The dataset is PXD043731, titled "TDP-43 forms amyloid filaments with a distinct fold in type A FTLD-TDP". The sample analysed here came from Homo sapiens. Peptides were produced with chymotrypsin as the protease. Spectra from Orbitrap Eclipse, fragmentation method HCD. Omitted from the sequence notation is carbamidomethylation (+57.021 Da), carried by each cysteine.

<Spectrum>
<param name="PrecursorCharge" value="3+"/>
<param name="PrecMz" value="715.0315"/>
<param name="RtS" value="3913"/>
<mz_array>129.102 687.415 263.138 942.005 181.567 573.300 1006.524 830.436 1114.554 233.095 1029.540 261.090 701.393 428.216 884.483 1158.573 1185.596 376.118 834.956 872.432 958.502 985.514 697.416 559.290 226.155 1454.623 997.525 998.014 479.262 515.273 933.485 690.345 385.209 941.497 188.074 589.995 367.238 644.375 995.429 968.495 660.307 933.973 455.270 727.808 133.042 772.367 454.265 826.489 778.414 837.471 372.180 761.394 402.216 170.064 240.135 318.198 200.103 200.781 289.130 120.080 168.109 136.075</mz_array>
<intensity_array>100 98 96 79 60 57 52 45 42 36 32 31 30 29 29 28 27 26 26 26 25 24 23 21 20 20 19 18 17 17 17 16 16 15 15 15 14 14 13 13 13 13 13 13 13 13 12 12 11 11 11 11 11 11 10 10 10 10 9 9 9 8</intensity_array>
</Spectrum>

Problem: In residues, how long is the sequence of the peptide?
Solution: A total of 18 residues.

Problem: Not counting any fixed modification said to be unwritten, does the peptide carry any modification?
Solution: No modifications to list.

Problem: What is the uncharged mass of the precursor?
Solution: Taking the proton mass 1.00728 off the m/z and then multiplying by 3 gives 2142.073 Da.

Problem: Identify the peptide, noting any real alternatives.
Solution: MEDVIRQIEAQEKPRDVS (prob. 0.99)

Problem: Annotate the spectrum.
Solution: 200.10 is AQ internal; 226.16 is KP internal; 233.10 is a(2); 261.09 is b(2); 376.12 is b(3); 515.27 is y(9)++; 573.30 is y(5); 590.00 is y(15)+++; 701.39 is y(6); 778.41 is y(13)++; 830.44 is y(7); 834.96 is y(14)++; 872.43 is b(7); 884.48 is y(15)++; 933.49 is y(16)-NH3++; 942.01 is y(16)++; 958.50 is y(8); 968.50 is b(8)-NH3; 985.51 is b(8); 997.53 is y(17)-H2O++; 998.01 is y(17)-NH3++; 1006.52 is y(17)++; 1029.54 is y(9); 1114.55 is b(9); 1158.57 is y(10); 1185.60 is b(10)